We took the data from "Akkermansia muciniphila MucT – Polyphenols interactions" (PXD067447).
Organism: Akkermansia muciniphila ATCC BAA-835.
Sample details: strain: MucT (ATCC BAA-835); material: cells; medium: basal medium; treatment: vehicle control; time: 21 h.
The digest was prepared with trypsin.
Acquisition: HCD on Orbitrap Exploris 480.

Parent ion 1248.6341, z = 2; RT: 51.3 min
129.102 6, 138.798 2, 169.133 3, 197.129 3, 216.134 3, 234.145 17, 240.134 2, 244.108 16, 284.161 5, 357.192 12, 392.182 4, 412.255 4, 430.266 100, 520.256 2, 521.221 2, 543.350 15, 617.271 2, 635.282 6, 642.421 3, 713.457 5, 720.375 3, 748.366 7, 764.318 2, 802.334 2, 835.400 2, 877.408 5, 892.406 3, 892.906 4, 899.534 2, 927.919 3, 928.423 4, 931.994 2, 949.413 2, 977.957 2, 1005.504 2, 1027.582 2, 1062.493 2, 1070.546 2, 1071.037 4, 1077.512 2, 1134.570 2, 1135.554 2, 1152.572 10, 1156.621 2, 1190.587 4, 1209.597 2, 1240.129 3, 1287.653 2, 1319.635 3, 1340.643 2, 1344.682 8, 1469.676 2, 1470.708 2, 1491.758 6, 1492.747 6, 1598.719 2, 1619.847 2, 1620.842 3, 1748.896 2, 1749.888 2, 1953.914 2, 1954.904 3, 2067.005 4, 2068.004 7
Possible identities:
1. GWIYDIEKFGMEQADAVIPVSK - very high, 99%
Mods: none
Calculated monoisotopic mass: 2495.2406 Da
Intensity explained: 87%
Bond coverage: 16 of 21
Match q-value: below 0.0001
Organism: Akkermansia muciniphila
Precursor neutral mass: 2495.254 Da
Stretches of unproven order: G1-W2, Q13-D15, P19-V20, S21-K22
Fragment assignments: 129.10 -> y1-H2O; 169.13 -> int(PV-CO); 197.13 -> int(PV); 216.13 -> y2-H2O; 234.15 -> y2; 244.11 -> b2; 284.16 -> int(PVS); 357.19 -> b3; 392.18 -> int(IYD); 412.26 -> y4-H2O; 430.27 -> y4; 520.26 -> b4; 521.22 -> int(YDIE); 543.35 -> y5; 617.27 -> b5-H2O; 635.28 -> b5; 642.42 -> y6; 713.46 -> y7; 720.38 -> a6; 748.37 -> b6; 877.41 -> b7; 892.41 -> b15²⁺; 892.91 -> b15²⁺ M+1; 927.92 -> b16²⁺; 928.42 -> b16²⁺ M+1; 1005.50 -> b8; 1027.58 -> y10; 1134.57 -> b9-H2O; 1135.55 -> b9-NH3; 1152.57 -> b9; 1156.62 -> y11; 1209.60 -> b10; 1287.65 -> y12; 1340.64 -> b11; 1344.68 -> y13; 1469.68 -> b12; 1491.76 -> y14; 1619.85 -> y15; 1620.84 -> y15 M+1; 1748.90 -> y16; 1749.89 -> y16 M+1; 1953.91 -> b17; 1954.90 -> b17 M+1; 2067.01 -> b18; 2068.00 -> b18 M+1